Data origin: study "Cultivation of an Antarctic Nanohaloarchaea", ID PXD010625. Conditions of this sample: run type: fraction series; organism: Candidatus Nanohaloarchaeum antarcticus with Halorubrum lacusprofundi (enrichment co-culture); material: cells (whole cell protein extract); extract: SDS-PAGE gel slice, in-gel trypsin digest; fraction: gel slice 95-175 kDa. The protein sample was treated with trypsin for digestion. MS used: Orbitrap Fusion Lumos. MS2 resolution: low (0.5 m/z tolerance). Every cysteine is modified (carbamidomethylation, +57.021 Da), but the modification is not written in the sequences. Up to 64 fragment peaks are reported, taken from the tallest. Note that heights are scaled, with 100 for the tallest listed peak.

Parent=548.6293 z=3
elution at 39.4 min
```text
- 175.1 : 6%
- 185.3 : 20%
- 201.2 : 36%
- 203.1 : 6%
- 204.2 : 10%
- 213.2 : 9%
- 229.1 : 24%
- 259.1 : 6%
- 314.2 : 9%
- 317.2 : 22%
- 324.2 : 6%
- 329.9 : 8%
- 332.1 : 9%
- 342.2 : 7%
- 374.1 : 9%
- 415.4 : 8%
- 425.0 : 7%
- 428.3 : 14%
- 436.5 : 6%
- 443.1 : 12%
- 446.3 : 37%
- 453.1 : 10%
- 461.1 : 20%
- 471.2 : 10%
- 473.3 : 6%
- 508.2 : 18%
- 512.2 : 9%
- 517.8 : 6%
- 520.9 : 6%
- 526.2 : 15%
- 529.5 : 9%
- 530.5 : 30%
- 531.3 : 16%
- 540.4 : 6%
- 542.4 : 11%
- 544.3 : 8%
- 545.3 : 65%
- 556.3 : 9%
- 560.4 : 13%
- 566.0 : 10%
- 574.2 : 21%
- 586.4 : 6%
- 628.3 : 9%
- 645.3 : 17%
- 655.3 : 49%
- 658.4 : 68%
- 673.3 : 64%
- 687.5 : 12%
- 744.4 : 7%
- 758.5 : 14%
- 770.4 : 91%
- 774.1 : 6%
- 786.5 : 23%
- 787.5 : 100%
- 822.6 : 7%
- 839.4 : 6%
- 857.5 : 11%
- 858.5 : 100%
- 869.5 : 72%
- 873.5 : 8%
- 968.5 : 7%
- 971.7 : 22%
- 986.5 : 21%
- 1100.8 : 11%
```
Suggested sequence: VLSDEEIAELVELGK
Estimated confidence: 0.99
Not ruled out: none in contention
Formula: C72H122N16O27; Bonds covered: 10 of 14; Precursor neutral mass: 1642.866 Da
Peak annotations:
mz,ion
787.5,y7
858.5,y8
658.4,y6
545.3,y5
673.3,b6
655.3,b12-H2O^2 or b6-H2O
446.3,y4
786.5,b7
317.2,y3
971.7,y9
986.5,b9
185.3,a2
645.3,a6
526.2,b5-H2O
428.3,y4-H2O
1100.8,y10
857.5,b8
204.2,y2
213.2,b2
329.9,y6^2
544.3,b5
968.5,b9-H2O
839.4,b8-H2O